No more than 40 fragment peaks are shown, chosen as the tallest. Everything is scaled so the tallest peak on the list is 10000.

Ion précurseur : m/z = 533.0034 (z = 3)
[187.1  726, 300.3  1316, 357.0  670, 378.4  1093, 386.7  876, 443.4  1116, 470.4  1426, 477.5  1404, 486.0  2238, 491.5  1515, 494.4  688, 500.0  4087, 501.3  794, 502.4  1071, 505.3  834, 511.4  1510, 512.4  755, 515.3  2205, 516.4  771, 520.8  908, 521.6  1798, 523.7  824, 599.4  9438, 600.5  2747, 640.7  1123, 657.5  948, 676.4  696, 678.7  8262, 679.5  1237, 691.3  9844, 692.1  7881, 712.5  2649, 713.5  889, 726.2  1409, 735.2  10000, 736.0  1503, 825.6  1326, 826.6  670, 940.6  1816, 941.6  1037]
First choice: KISSIKDLLPLLEK [0.99]
PTMs: none
Error: +1.4 ppm
Share of listed intensity explained: 56%
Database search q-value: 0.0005
Stretches of unproven order: S3-K6, L11-K14
Matched peaks:
mz,ion
300.3,y5(2+)
386.7,b7(2+)
443.4,b8(2+)
500.0,b9(2+)
501.3,a5
502.4,y4
511.4,b5-H2O
599.4,y5
600.5,y5 iso1
657.5,b6
678.7,y12(2+)
712.5,y6
713.5,y6 iso1
726.2,b13(2+) or y13-H2O(2+)
735.2,y13(2+)
825.6,y7
826.6,y7 iso1
940.6,y8
941.6,y8 iso1

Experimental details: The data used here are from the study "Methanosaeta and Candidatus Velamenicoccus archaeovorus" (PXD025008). Experimental condition: run type: fraction series; organism: Methanosaeta and Candidatus Velamenicoccus archaeovorus (enrichment culture); material: cells; medium: methanogenic medium with limonene as carbon source; fraction: gel slice 10. The digesting enzyme was trypsin. Fragment spectra were generated by CID and measured on LTQ Orbitrap Velos. Fragments were measured at unit resolution, so match them within 0.5 m/z.